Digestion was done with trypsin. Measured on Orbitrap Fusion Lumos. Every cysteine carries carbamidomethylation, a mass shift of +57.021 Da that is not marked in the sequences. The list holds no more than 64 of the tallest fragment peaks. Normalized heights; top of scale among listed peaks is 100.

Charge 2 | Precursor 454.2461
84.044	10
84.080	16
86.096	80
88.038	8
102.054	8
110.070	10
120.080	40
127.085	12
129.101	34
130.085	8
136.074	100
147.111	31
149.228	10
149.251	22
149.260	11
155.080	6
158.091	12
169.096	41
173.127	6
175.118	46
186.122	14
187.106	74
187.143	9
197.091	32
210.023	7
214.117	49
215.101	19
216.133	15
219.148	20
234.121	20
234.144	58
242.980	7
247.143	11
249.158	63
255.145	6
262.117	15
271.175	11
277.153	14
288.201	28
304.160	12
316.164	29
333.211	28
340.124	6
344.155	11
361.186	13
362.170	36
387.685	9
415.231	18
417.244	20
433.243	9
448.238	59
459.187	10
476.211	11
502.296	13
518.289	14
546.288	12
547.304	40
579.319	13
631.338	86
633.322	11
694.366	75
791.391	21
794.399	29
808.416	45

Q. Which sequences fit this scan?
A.
  VNFVDVSK (0.99)

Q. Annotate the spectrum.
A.
mz,ion
694.366,y6
448.238,y4
234.144,y2
214.117,b2
808.416,y7
120.080,immonium F
547.304,y5
362.170,int FVD
129.101,y1-H2O
197.091,b2-NH3
147.111,y1
333.211,y3
791.391,y7-NH3
84.080,immonium K-NH3
216.133,y2-H2O
186.122,a2
361.186,b3
344.155,b3-NH3
476.211,int NFVD
130.085,y1-NH3
88.038,immonium D

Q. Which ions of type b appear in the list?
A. b2 and b3.

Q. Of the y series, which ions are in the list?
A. y1, y2, y3, y4, y5, y6 and y7.

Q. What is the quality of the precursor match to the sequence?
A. m/z calculated: 454.2478. Resulting error: -3.8 ppm.

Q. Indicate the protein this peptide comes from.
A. Replication factor A1 (HNP85_000739, A0A8T4CL14), residues 627 to 634 (shared; other genes: 10).